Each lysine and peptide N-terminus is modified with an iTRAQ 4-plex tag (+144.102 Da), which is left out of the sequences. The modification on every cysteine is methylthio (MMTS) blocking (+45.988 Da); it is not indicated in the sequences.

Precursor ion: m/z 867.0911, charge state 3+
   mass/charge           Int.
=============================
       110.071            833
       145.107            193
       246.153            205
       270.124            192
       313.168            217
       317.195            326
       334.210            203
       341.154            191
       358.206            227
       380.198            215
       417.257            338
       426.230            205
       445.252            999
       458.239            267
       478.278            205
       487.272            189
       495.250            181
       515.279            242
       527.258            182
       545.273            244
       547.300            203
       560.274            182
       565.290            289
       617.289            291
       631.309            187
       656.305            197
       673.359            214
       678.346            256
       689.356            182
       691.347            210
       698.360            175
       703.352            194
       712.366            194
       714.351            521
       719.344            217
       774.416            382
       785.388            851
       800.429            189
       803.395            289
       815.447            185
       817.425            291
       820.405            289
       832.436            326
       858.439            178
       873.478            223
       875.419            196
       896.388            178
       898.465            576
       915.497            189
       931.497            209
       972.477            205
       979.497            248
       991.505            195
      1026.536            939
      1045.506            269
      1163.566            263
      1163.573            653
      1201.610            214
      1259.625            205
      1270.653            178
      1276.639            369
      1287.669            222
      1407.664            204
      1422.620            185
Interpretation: AEGRDFLPFDDFGDVSAALEQR
Probability correct: 60%
Close rivals: none found
Measured neutral mass: 2598.251 Da
Peak identities: 145.107 whole tag, 317.195 a2, 458.239 b7-H2O++, 656.305 b5-NH3, 774.416 y7, 820.405 b6, 873.478 y8, 1407.664 b11

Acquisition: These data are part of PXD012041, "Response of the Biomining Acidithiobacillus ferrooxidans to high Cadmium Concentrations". The sample comes from Acidithiobacillus ferrooxidans ATCC 53993. Experimental condition: strain: ATCC 53993; material: cells; itraq mix: control (114), adapted to 100 mM CdSO4 (115), 60 min shock in 75 mM CdSO4 (116). The protease used was trypsin. Instrument: TripleTOF 5600.